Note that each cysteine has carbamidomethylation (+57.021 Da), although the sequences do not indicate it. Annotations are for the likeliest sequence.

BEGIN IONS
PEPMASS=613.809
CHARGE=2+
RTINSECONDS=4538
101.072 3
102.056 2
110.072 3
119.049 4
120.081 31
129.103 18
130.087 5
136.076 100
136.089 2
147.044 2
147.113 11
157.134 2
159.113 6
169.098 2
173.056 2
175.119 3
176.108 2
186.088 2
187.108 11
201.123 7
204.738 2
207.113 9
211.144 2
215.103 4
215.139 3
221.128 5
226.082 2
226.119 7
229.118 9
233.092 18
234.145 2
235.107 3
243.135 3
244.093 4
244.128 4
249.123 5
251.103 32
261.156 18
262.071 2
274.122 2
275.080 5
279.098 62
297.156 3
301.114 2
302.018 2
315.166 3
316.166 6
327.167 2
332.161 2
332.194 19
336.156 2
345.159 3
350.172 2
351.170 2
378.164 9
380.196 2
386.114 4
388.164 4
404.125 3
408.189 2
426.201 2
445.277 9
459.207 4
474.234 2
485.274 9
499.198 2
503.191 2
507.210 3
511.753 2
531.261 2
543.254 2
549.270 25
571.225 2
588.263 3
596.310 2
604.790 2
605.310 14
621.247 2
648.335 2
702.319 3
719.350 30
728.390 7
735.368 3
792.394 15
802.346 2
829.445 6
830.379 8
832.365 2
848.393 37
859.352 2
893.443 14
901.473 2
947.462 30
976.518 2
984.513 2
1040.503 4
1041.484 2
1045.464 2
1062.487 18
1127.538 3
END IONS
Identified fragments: y(1) (147.113) | y(3) (351.170) | y(5) (549.270) | y(6) (648.335) | y(7) (735.368) | y(8) (792.394) | y(9) (893.443) | y(10) (1040.503) | y(11) (1127.538) | b(2) (187.108) | y(1)-H2O (129.103) | y(1)-NH3 (130.087) | y(5)-CH4SO (485.274) | y(5)-H2O (531.261) | y(8)-CH4SO (728.390) | y(9)-CH4SO (829.445) | y(10)-H2O^2 (511.753) | b(2)-H2O (169.098) | b(3)-H2O (316.166) | b(5)-H2O (474.234) | b(11)-H2O (1062.487) | a(2) (159.113) | int. GSV-H2O (226.119) | int. GSV (244.128) | int. SFT (336.156) | immonium F (120.081)
Likeliest peptide: VSFTGSVPTGM[Oxidation]K
Estimated probability: 0.99
Modified residues: oxidation on M11
Molecular formula: C53H87N13O18S
Calculated monoisotopic mass: 1225.6013 Da
Cleavages seen: 9 of 11
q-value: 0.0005
Source protein: 4-trimethylaminobutyraldehyde dehydrogenase (ALDH9A1, P49189)
Observed mass: 1225.603 Da

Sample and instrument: Sample species: Homo sapiens. Experimental condition: run type: pooled QC; method: Q Exactive HF-X, label-free data-dependent acquisition, unfractionated. Cleaved with trypsin. Fragmentation technique: HCD.